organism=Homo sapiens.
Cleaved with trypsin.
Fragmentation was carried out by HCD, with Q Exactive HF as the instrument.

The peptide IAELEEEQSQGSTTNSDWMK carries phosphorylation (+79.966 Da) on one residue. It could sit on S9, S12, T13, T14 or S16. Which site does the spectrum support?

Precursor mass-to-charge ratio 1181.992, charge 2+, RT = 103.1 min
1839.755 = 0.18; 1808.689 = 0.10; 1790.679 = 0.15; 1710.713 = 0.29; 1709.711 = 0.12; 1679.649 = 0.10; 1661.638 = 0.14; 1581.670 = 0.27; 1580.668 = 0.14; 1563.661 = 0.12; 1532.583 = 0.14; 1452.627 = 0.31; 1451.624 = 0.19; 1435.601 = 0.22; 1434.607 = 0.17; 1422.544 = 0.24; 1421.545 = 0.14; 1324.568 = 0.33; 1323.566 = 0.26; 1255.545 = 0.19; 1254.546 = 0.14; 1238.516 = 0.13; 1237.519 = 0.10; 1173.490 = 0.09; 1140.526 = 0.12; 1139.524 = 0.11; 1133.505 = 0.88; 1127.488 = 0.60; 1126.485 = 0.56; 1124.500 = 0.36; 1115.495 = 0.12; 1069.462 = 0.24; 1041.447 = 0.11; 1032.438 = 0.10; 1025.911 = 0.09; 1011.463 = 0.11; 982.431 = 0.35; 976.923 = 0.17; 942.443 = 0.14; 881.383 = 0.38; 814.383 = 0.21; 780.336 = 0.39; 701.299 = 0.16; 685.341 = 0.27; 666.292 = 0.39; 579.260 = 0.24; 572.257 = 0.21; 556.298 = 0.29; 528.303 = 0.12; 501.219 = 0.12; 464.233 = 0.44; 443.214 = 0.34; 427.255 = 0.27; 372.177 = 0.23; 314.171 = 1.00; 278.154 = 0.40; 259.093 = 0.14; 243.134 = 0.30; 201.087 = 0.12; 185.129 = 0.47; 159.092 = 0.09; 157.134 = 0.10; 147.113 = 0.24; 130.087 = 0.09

The modification must be on S9, not on S12, to fit y9 at 1069.462, y10 at 1126.485 and y11 at 1254.546. The signal assigned to y8 at 982.431, y9 at 1069.462 and y10 at 1126.485 is compatible with S9 and not with T13. When tested against y7 at 881.383, y8 at 982.431 and y10 at 1126.485, the placement at S9 holds and the placement at T14 does not. Modification site S9, peptide IAELEEEQS(+79.97)QGSTTNSDWMK.

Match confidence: near certain
Assigned peaks: 314.17: b3; 1127.49: y10 M+1; 1126.49: y10; 185.13: b2; 464.23: y3; 278.15: y2; 666.29: y5; 780.34: y6; 881.38: y7; 982.43: y8; 443.21: AELE internal; 1324.57: y12-H3PO4 M+1; 1452.63: y13-H3PO4 M+1; 243.13: EL internal; 556.30: b5; 427.26: b4; 685.34: b6; 1323.57: y12-H3PO4; 1069.46: y9; 147.11: y1; 1422.54: y12 M+1; 579.26: y4; 372.18: ELE internal; 814.38: b7; 1255.55: y11 M+1; 1451.62: y13-H3PO4; 1421.55: y12; 259.09: EE internal; 942.44: b8; 1254.55: y11; 1532.58: y13-NH3; 1580.67: y14-H3PO4; 528.30: a5; 1140.53: b10-H3PO4 M+1; 501.22: ELEE internal; 201.09: AE internal; 1709.71: y15-H3PO4; 1139.52: b10-H3PO4; 1011.46: b9-H3PO4; 157.13: a2; 130.09: y1-NH3; 1173.49: parent-NH3++; 159.09: immonium W